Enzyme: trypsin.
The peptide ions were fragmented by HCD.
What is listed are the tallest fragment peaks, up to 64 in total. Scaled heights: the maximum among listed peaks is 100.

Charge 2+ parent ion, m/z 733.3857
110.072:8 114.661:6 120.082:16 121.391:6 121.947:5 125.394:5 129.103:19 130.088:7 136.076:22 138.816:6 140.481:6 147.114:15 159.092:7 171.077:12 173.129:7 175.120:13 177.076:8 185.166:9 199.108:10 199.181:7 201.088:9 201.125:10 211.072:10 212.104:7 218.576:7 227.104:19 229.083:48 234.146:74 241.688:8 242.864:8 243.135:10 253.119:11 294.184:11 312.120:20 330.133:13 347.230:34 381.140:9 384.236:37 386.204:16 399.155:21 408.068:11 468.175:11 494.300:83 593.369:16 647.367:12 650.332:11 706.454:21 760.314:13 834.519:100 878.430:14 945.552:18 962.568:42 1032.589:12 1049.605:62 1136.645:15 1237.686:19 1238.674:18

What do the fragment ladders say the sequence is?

A precursor at m/z 733.3857 with charge 2+ means a neutral mass of 1464.757 Da.

y ions, from the C-terminus, starting at water plus a proton (19.018):
y1 147.114: +128.096 = K
y2 234.146: +87.032 = S
y3 347.230: +113.084 = L/I
y4 494.300: +147.070 = F
y5 593.369: +99.069 = V
y6 706.454: +113.085 = L/I
y ion 834.519: +128.065 = a mass that would fit Q, or A + G
y ion 962.568: +128.049 = Q
y ion 1049.605: +87.037 = S
y ion 1136.645: +87.040 = S
y ion 1237.686: +101.041 = T
Subtract the last y ion from the whole peptide (MH+): 228.08 = a mass that would fit M + P, or N + N

b ladder from the N-terminus, baseline proton = 1.007:
b2 229.083: +228.076 = a mass that would fit M + P, or N + N
b3 330.133: +101.050 = T
b ion 760.314: +430.181 = a gap that this step does not resolve

Partial sequence: (228.076 Da)TSSQ(128.065 Da)LVFLSK. Mass does not tell L from I, so L stands for either.

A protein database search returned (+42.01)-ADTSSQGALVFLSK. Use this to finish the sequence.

228.076 Da is (+42.01)-AD, whose residues add up to 228.075.
128.065 Da is GA, whose residues add up to 128.059.
The peptide's calculated mass is 1464.746 Da.

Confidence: high
Peak identities: 120.082 = imm F, 129.103 = y1-H2O, 130.088 = y1-NH3, 147.114 = y1, 173.129 = internal LS-CO, 201.088 = a2, 201.125 = internal LS, 211.072 = b2-H2O, 229.083 = b2, 234.146 = y2, 312.120 = b3-H2O, 330.133 = b3, 347.230 = y3, 399.155 = b4-H2O, 494.300 = y4, 593.369 = y5, 706.454 = y6, 760.314 = b8, 834.519 = y8, 945.552 = y9-NH3, 962.568 = y9, 1049.605 = y10, 1136.645 = y11, 1237.686 = y12